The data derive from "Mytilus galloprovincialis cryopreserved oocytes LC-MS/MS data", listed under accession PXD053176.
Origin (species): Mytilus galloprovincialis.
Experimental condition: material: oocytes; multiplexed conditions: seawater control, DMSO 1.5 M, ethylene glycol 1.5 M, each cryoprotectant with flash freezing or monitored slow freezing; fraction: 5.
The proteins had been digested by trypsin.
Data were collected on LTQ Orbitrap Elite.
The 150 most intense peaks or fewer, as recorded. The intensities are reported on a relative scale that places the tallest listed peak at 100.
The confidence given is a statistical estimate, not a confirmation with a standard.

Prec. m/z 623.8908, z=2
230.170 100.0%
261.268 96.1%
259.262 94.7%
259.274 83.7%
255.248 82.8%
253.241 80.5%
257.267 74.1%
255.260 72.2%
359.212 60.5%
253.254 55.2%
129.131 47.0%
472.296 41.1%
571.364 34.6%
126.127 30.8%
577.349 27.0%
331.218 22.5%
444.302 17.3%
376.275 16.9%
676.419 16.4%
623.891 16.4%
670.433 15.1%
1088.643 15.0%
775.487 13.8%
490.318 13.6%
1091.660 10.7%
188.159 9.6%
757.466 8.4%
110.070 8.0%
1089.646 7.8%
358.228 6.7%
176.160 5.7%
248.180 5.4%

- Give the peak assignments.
  376.275 is y1 +K[TMT6plex], 490.318 is y2 +N, 577.349 is y3 +S, 676.419 is y4 +V, 775.487 is y5 +V, 359.212 is b1 +[TMT6plex]-E, 472.296 is b2 +I, 571.364 is b3 +V, 670.433 is b4 +V, 757.466 is b5 +S, 331.218 is a1, 444.302 is a2, 623.891 is p^2, 230.170 is whole tag, 126.127 is reporter ion, 129.131 is reporter ion

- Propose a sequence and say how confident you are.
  {"[TMT6plex]-EIVVSNK[TMT6plex]": "high, 99%"}

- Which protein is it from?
  Nucleolus and neural progenitor protein-like N-terminal domain-containing protein (AM593_02073, A0A3L5TQN8), residues 264 to 270 (other genes whose proteins hold it: 1).

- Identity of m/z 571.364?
  Ion: b3. m/z: 571.364. Corresponds to the first 3 residues (EIV), charge 1+.